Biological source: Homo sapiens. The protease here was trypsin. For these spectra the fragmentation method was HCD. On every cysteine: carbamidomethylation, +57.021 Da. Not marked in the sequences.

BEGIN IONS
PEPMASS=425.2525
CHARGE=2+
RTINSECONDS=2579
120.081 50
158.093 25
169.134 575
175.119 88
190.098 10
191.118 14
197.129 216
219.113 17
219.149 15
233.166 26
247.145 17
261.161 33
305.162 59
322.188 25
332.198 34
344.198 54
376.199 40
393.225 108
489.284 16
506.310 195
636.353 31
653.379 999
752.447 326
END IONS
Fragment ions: 175.119: y1 +R, 322.188: y2 +F, 393.225: y3 +A, 506.310: y4 +L, 653.379: y5 +F, 752.447: y6 +V, 197.129: b2 +PV, 344.198: b3 +F, 158.093: y1-17, 305.162: y2-17, 376.199: y3-17, 489.284: y4-17, 636.353: y5-17, 169.134: a2, 191.118: internal AF-28, 219.113: internal AF, 219.149: internal VF-28, 233.166: internal FL-28, 247.145: internal VF, 261.161: internal FL, 332.198: internal FLA, 120.081: imm. F
Candidates, best first:
1. PVFLAFR, probability 0.70
2. PVFIAFR, probability 0.30
Measured neutral mass: 848.490 Da